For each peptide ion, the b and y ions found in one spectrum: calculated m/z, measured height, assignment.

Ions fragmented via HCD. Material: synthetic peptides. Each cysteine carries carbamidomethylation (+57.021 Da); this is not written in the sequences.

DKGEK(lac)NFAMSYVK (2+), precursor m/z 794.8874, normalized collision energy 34
147.11(100%) (y1), 244.13(14%) (b2), 246.18(38%) (y2), 301.15(5%) (b3)
409.24(43%) (y3), 430.19(10%) (b4), 496.28(17%) (y4), 627.32(9%) (y5)
630.31(6%) (b5), 698.35(9%) (y6), 744.35(11%) (b6), 845.42(9%) (y7)
959.47(12%) (y8), 962.46(9%) (b8), 1159.58(9%) (y9)

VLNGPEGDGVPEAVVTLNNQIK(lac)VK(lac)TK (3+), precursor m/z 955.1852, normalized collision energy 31
147.11(50%) (y1), 248.16(56%) (y2), 274.18(14%) (y4^2+), 327.20(13%) (b3)
448.28(71%) (y3), 547.34(50%) (y4), 610.32(8%) (b6), 667.34(21%) (b7)
747.46(55%) (y5), 782.37(32%) (b8), 860.55(44%) (y6), 915.02(38%) (y15^2+)
938.46(100%) (b10), 963.55(3%) (y16^2+), 1102.65(19%) (y8), 1164.55(23%) (b12)
1216.69(17%) (y9), 1334.66(18%) (b14), 1529.89(4%) (y12), 1628.96(12%) (y13)
1926.09(5%) (y16)

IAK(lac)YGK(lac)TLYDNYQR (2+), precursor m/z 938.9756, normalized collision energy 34
175.12(89%) (y1), 185.13(15%) (b2), 303.18(34%) (y2), 385.24(60%) (b3)
466.24(21%) (y3), 580.28(59%) (y4), 695.31(28%) (y5), 858.37(42%) (y6)
971.46(43%) (y7), 1072.51(64%) (y8), 1272.62(16%) (y9), 1329.64(100%) (y10)
1492.71(47%) (y11)

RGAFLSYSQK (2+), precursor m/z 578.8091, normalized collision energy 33
147.11(97%) (y1), 275.17(19%) (y2), 362.20(52%) (y3), 441.73(12%) (b8^2+)
525.27(18%) (y4), 545.32(51%) (b5), 612.30(18%) (y5), 632.35(94%) (b6)
795.41(93%) (b7), 882.45(100%) (b8), 1010.51(65%) (b9)